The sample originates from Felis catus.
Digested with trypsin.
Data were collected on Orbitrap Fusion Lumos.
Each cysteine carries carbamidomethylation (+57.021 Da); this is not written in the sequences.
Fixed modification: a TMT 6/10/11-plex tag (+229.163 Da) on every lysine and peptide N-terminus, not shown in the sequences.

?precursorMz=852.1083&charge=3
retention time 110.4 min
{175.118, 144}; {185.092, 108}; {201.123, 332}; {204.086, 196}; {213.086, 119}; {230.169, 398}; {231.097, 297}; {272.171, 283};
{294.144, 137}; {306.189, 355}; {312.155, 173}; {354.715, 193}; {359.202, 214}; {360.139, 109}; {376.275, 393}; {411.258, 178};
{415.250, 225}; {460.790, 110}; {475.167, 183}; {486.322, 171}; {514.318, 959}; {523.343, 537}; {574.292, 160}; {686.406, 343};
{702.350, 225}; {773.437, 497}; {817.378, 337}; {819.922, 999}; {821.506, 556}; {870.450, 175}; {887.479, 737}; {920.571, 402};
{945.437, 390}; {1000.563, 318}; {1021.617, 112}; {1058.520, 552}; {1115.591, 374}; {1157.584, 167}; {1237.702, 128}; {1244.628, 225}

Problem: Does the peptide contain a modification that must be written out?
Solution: Nope.

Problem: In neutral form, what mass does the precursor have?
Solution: Mass (neutral) 2553.303 Da, computed as (m/z − 1.00728) × 3.

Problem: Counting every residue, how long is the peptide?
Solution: Length: 22 residues.

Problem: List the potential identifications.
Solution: GQVPPLVTTDCVIQDQGSASPR [almost certain]

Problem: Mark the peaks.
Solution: 175.12 y1; 185.09 internal-SP; 201.12 internal-VT; 230.17 cleaved tag; 272.17 y2; 359.20 y3; 411.26 internal-PLVT; 415.25 b2; 486.32 a3; 514.32 b3; 574.29 y6; 702.35 y7; 817.38 y8; 821.51 b6; 920.57 b7; 945.44 y9; 1021.62 b8; 1058.52 y10; 1157.58 y11; 1237.70 b10